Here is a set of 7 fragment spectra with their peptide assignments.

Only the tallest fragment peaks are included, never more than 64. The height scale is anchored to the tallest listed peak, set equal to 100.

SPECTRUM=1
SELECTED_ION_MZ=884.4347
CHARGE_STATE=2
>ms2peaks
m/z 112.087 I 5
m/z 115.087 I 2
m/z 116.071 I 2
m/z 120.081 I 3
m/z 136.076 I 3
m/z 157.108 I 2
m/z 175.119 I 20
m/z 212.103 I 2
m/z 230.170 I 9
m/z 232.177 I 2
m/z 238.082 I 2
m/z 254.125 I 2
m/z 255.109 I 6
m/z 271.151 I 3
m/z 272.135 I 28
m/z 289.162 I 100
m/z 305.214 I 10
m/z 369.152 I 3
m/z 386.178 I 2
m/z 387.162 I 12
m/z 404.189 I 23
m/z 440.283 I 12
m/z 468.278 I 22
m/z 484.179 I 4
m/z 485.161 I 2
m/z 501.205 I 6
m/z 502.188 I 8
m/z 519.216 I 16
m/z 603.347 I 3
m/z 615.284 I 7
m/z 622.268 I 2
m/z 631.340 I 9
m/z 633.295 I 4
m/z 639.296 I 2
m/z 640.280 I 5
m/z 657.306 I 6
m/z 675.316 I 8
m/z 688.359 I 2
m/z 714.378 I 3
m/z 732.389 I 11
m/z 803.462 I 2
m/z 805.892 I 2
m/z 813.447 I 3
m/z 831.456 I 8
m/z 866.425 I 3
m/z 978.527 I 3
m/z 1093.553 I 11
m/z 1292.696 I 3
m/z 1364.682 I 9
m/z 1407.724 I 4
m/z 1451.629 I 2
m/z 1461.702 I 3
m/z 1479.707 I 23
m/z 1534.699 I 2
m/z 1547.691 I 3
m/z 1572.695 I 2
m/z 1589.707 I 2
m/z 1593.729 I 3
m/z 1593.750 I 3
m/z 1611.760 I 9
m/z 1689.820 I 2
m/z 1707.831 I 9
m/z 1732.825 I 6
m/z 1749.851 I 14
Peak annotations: 112.087 = imm(R-NH3), 120.081 = imm(F), 136.076 = imm(Y), 157.108 = y1-H2O, 175.119 = y1, 271.151 = y2-H2O, 272.135 = y2-NH3, 289.162 = y2, 305.214 = whole tag, 386.178 = y3-H2O, 387.162 = y3-NH3, 404.189 = y3, 440.283 = a1, 468.278 = b1, 501.205 = y4-H2O, 502.188 = y4-NH3, 519.216 = y4, 603.347 = a2, 631.340 = b2, 657.306 = y5-H2O, 675.316 = y5, 714.378 = b3-H2O, 732.389 = b3, 803.462 = a4, 813.447 = b4-H2O, 831.456 = b4, 978.527 = b5, 1093.553 = b6, 1364.682 = b8, 1461.702 = b9-H2O, 1479.707 = b9, 1593.750 = b10
Leading candidate: [+304.2071]-YYTVFDRDN[+0.9840]NR - 99%
Mass error: -0.0 ppm
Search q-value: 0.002

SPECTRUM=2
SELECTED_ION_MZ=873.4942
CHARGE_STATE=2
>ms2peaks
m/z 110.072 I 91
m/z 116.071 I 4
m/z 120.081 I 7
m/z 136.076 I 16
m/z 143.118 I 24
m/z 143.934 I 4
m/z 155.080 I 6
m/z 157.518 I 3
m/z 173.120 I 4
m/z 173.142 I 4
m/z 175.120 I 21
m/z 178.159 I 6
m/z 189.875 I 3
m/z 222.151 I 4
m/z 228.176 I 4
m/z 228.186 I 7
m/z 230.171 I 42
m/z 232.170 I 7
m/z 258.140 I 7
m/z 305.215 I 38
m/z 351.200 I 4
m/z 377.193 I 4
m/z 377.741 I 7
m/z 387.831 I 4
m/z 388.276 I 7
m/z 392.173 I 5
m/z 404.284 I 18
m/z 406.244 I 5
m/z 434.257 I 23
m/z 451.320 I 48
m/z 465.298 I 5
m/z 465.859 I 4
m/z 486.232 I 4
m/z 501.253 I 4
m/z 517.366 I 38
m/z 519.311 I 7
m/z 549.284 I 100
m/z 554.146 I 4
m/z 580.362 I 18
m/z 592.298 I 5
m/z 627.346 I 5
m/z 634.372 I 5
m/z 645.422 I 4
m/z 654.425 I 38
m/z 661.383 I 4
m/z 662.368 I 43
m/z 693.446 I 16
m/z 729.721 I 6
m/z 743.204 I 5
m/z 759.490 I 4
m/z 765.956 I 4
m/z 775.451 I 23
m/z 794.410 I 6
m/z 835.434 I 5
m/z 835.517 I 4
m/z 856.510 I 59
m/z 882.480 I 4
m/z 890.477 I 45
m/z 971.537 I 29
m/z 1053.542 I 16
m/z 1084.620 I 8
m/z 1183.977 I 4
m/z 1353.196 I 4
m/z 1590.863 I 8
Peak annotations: 136.076 = imm(Y), 305.215 = whole tag, 434.257 = b1, 451.320 = y1, 549.284 = b2, 580.362 = y2, 634.372 = a3, 662.368 = b3, 693.446 = y3, 775.451 = b4, 856.510 = y4, 890.477 = b5, 971.537 = y5, 1053.542 = b6, 1084.620 = y6
Leading candidate: [+304.2071]-EDILN[+0.9840]YLEK[+304.2071] - 99%
Mass error: -0.3 ppm
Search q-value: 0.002

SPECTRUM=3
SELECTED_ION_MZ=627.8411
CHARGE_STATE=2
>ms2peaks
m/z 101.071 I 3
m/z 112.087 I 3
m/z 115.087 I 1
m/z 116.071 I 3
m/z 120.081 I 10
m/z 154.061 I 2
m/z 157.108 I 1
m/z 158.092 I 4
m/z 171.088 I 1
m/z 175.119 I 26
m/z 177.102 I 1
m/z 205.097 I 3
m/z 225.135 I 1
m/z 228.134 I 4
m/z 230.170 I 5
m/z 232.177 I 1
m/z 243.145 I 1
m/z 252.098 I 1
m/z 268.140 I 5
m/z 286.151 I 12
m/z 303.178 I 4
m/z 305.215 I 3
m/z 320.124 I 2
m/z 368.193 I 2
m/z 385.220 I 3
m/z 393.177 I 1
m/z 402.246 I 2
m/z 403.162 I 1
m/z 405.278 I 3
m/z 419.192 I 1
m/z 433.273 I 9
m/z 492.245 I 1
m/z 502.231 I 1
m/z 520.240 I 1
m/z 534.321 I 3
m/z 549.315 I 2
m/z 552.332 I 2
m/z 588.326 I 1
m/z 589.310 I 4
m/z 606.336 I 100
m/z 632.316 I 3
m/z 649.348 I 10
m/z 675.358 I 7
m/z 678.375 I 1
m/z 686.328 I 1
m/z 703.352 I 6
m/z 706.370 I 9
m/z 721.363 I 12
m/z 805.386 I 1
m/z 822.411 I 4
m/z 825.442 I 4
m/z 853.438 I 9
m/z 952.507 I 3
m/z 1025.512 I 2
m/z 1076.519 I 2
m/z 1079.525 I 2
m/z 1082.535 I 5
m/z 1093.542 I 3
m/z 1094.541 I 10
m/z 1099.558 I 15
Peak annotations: 101.071 = imm(Q), 112.087 = imm(R-NH3), 120.081 = imm(F), 157.108 = y1-H2O, 158.092 = y1-NH3, 175.119 = y1, 177.102 = GF-CO internal, 205.097 = GF internal, 228.134 = VQ internal, 286.151 = y2-NH3, 303.178 = y2, 305.215 = whole tag, 320.124 = N[+0.9840]GF internal, 385.220 = y3-NH3, 402.246 = y3, 405.278 = a1, 419.192 = N[+0.9840]GFV internal, 433.273 = b1, 534.321 = b2, 549.315 = y4, 589.310 = y5-NH3, 606.336 = y5, 632.316 = b3-NH3, 649.348 = b3, 678.375 = a4, 706.370 = b4, 721.363 = y6, 805.386 = y7-NH3, 822.411 = y7, 825.442 = a5, 853.438 = b5, 952.507 = b6
Leading candidate: [+304.2071]-QTN[+0.9840]GFVQR - 99%
Mass error: -1.0 ppm
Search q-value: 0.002

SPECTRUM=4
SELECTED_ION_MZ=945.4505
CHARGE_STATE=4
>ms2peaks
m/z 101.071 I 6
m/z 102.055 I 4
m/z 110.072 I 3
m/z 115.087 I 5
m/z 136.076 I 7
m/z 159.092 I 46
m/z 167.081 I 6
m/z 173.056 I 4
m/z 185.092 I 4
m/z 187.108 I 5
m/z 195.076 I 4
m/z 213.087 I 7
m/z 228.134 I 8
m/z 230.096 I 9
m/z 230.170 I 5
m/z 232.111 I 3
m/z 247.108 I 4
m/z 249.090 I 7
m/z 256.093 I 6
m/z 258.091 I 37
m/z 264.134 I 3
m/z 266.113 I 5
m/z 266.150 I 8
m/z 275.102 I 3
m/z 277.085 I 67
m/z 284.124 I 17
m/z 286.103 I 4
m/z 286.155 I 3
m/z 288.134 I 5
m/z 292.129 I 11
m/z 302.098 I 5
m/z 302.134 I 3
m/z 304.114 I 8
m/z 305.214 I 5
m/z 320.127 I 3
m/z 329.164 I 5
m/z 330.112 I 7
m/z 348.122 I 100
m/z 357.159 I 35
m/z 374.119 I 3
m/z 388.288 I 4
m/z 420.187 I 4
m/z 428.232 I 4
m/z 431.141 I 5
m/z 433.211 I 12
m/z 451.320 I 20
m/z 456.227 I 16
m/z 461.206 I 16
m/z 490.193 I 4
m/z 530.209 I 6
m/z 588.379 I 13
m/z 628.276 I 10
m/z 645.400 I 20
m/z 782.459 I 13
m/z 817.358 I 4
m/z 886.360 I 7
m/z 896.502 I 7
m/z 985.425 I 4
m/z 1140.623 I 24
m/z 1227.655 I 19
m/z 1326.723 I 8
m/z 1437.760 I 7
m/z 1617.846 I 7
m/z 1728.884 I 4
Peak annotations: 101.071 = imm(Q), 102.055 = imm(E), 110.072 = imm(H), 136.076 = imm(Y), 159.092 = imm(W), 167.081 = SP-H2O internal, 173.056 = GD internal, 185.092 = SP internal, 187.108 = VS internal, 213.087 = b2-CH4SO, 228.134 = VQ internal, 230.096 = PC[+57.0215]-CO internal, 249.090 = a2, 258.091 = PC[+57.0215] internal, 264.134 = QY-CO internal, 277.085 = b2, 284.124 = b3-CH4SO, 286.103 = TSD-H2O internal, 286.155 = VW internal, 288.134 = WT internal, 292.129 = QY internal, 302.098 = GDE internal, 302.134 = SDV internal, 304.114 = TSD internal, 305.214 = whole tag, 320.127 = a3, 330.112 = b3-H2O, 348.122 = b3, 357.159 = PC[+57.0215]V internal, 374.119 = DEE internal, 420.187 = QYQ internal, 431.141 = GDEE internal, 433.211 = a4, 451.320 = y1, 456.227 = PC[+57.0215]VV internal, 461.206 = b4, 490.193 = WTSD internal, 588.379 = y2, 628.276 = PC[+57.0215]VVGD internal, 645.400 = y3, 782.459 = y4, 817.358 = b7, 896.502 = y5, 1140.623 = y7, 1227.655 = y8, 1326.723 = y9, 1437.760 = y10-NH3, 1617.846 = y11, 1728.884 = y12-NH3
Leading candidate: M[+15.9949]EAIPC[+57.0215]VVGDEEVWTSDVQYQVSPFNHGHK[+304.2071] - 90%
Mass error: +0.0 ppm
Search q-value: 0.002

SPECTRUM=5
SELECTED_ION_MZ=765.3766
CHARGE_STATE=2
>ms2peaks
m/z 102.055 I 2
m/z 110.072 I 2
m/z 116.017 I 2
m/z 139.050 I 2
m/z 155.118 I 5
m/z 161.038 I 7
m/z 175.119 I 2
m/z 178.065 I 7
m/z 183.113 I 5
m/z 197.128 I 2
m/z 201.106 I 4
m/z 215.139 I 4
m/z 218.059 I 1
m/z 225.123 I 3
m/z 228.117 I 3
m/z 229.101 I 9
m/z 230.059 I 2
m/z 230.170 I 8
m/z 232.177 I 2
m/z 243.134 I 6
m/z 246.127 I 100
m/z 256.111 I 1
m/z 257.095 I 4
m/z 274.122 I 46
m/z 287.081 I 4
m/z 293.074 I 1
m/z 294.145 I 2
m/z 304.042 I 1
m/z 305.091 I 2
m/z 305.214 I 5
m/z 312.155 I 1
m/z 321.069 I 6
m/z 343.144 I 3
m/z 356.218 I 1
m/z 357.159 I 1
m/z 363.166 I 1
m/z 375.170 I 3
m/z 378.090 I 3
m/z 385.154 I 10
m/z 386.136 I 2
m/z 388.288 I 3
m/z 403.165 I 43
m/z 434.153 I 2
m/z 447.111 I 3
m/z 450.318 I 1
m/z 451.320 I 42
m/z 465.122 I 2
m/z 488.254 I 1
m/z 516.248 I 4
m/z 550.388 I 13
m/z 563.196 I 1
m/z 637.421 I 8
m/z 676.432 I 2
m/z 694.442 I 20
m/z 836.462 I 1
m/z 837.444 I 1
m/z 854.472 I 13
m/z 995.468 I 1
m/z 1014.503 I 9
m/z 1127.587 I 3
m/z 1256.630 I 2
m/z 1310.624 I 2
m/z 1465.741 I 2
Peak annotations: 102.055 = imm(E), 215.139 = IE-CO internal, 218.059 = C[+57.0215]G internal, 225.123 = IE-H2O internal, 243.134 = IE internal, 246.127 = a2, 256.111 = b2-H2O, 274.122 = b2, 287.081 = C[+57.0215]GS-H2O internal, 293.074 = C[+57.0215]C[+57.0215]-CO internal, 305.091 = C[+57.0215]GS internal, 305.214 = whole tag, 321.069 = C[+57.0215]C[+57.0215] internal, 356.218 = IEL internal, 375.170 = a3, 378.090 = C[+57.0215]C[+57.0215]G internal, 385.154 = b3-H2O, 403.165 = b3, 434.153 = LC[+57.0215]C[+57.0215] internal, 451.320 = y1, 465.122 = C[+57.0215]C[+57.0215]GS internal, 488.254 = a4, 516.248 = b4, 550.388 = y2, 563.196 = ELC[+57.0215]C[+57.0215] internal, 637.421 = y3, 676.432 = y4-H2O, 694.442 = y4, 836.462 = y5-H2O, 837.444 = y5-NH3, 854.472 = y5, 1014.503 = y6, 1127.587 = y7, 1256.630 = y8
Leading candidate: C[+57.0215]IELC[+57.0215]C[+57.0215]GSVK[+304.2071] - 99%
Mass error: +0.9 ppm
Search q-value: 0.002

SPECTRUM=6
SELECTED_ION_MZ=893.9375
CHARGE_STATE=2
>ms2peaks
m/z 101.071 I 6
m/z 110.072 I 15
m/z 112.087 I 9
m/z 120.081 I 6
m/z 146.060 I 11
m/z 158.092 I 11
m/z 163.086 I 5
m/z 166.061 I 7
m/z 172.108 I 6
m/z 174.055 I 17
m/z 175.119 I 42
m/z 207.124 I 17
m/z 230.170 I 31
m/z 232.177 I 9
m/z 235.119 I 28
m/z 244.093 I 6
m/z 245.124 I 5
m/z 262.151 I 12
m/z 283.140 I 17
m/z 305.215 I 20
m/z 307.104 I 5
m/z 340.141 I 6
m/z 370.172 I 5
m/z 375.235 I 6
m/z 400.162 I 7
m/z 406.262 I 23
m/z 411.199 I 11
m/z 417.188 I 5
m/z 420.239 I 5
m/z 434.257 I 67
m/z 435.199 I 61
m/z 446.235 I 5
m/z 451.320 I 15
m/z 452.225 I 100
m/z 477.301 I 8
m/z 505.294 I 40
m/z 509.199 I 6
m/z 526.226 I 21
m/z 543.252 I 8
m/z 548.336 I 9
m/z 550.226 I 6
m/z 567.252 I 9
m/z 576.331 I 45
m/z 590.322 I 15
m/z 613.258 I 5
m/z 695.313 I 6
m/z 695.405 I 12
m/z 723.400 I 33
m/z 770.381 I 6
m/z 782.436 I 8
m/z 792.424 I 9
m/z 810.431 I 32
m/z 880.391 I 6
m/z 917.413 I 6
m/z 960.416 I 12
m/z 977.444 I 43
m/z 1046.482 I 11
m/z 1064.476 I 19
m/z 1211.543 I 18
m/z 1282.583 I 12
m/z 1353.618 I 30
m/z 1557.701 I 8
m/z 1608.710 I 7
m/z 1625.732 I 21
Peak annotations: 101.071 = imm(Q), 112.087 = imm(R-NH3), 120.081 = imm(F), 158.092 = y1-NH3, 175.119 = y1, 244.093 = QD internal, 245.124 = y2-NH3, 262.151 = y2, 283.140 = PGQ internal, 305.215 = whole tag, 370.172 = SPGQ internal, 406.262 = a1, 411.199 = PGQQ internal, 434.257 = b1, 435.199 = y3-NH3, 452.225 = y3, 477.301 = a2, 505.294 = b2, 526.226 = PGQQD internal, 548.336 = a3, 550.226 = y4-NH3, 567.252 = y4, 576.331 = b3, 695.313 = y5, 695.405 = a4, 723.400 = b4, 782.436 = a5, 792.424 = b5-H2O, 810.431 = b5, 880.391 = y7, 960.416 = y8-NH3, 977.444 = y8, 1064.476 = y9, 1211.543 = y10, 1282.583 = y11, 1353.618 = y12
Leading candidate: [+304.2071]-EAAFSPGQQDW[+3.9949]SR - 90%
Mass error: -0.1 ppm
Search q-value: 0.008

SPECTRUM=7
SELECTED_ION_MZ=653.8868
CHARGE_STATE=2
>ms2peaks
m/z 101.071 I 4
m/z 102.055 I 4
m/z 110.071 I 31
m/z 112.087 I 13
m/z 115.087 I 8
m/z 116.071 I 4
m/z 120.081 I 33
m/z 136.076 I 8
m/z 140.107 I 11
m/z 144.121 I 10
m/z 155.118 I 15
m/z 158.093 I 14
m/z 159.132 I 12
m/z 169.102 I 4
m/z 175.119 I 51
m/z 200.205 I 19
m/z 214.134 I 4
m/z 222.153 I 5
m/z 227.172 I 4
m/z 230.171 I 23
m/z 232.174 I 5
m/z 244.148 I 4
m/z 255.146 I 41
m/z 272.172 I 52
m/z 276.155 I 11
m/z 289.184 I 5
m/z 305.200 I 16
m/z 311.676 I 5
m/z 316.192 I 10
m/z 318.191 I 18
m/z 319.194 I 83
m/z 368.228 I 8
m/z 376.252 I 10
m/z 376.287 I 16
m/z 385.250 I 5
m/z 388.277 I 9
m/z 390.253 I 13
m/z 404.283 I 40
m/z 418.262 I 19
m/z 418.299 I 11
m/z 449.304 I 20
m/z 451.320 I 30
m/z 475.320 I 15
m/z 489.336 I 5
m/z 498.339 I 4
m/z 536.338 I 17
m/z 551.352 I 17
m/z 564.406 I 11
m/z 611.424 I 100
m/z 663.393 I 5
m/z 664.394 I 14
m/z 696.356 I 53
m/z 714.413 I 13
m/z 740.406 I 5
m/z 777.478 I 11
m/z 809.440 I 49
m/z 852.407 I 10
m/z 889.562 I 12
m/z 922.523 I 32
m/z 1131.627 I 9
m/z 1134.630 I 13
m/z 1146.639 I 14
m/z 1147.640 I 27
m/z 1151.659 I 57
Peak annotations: 112.087 = imm(R-NH3), 158.093 = y1-NH3, 175.119 = y1, 255.146 = y2-NH3, 272.172 = y2, 368.228 = y3-NH3, 498.339 = y4, 611.424 = y5, 696.356 = b3, 809.440 = b4, 922.523 = b5
Leading candidate: [+304.2071]-M[+31.9898]IDLIIPR - 90%
Mass error: -4.6 ppm
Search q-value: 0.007

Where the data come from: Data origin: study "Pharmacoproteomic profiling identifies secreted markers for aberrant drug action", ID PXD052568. The biological source of the sample is Homo sapiens. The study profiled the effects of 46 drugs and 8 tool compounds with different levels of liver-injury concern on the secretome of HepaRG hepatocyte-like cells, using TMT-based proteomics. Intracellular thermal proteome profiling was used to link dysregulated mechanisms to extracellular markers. Secretome or cell samples prepared by SP3 with trypsin/LysC digestion, TMT or TMTpro labelling, and high-pH reversed-phase fractionation. Nano-LC C18 (50 cm) separation, data-dependent HCD on Q Exactive or Orbitrap Fusion Lumos. Cleaved with trypsin.